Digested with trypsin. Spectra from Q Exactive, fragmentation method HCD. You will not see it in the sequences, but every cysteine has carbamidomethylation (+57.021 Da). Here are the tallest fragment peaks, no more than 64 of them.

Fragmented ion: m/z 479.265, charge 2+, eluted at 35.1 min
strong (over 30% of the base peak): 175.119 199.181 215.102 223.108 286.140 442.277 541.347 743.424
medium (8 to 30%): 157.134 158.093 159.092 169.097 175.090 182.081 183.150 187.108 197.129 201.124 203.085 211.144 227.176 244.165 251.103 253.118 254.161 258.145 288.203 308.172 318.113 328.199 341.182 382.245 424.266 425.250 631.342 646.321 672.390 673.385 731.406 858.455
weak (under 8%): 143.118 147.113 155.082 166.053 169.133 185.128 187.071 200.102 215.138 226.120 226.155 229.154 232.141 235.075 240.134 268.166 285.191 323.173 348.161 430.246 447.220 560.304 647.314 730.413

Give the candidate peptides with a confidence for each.
VDAMVPIGR, 99%

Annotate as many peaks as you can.
158.093 y1-NH3, 169.133 internal VP-CO, 175.090 internal AM-CO, 175.119 y1, 183.150 internal PI-CO, 187.071 internal DA, 187.108 a2, 197.129 internal VP, 203.085 internal AM, 211.144 internal PI, 215.102 b2, 232.141 y2, 258.145 a3, 268.166 internal PIG, 286.140 b3, 318.113 internal DAM, 328.199 y3-NH3, 424.266 y4-H2O, 425.250 y4-NH3, 442.277 y4, 541.347 y5, 672.390 y6, 743.424 y7, 858.455 y8

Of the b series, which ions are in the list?
b2 and b3.

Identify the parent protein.
ATP synthase subunit alpha (MMYC01_208904, A0A175VRU2), residues 195 to 203.